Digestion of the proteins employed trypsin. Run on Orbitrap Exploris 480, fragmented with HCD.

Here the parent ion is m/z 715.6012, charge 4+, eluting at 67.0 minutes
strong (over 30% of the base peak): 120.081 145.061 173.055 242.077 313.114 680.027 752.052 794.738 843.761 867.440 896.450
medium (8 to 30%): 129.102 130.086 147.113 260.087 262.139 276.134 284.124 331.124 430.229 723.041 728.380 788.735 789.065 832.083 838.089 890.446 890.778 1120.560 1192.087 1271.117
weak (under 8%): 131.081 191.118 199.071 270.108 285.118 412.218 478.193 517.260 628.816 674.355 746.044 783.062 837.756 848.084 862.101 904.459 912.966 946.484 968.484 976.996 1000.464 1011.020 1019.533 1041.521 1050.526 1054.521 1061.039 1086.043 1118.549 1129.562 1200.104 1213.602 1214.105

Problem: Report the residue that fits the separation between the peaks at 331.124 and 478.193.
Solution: The residue matching the gap of 147.069 is phenylalanine (F), residue mass 147.068.

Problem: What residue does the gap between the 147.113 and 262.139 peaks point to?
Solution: Gap: 115.026 | Match: aspartate (D) | Residue mass: 115.027

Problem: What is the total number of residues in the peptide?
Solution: The peptide is 26 residues long.

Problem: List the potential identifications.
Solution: [+43.0058]-ESAFQSEPRISESLVRHASTSSPADK
Assignment confidence: fairly high, 90%

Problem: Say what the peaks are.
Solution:
y23+++: 843.761
y25+++: 896.450
y22+++: 794.738
y21+++: 752.052
b1: 173.055
imm. F: 120.081
y19+++: 680.027
b2-H2O: 242.077
a1: 145.061
b3-H2O: 313.114
y24+++: 867.440
y4: 430.229
b2: 260.087
y1: 147.113
y2: 262.139
b3: 331.124
y1-H2O: 129.102
y20+++: 723.041
y14++: 728.380
y1-NH3: 130.086
FQ internal: 276.134
PAD internal: 284.124
y19++: 1019.533
y5: 517.260
b4: 478.193
y10: 1000.464
y19-NH3++: 1011.020
y4-H2O: 412.218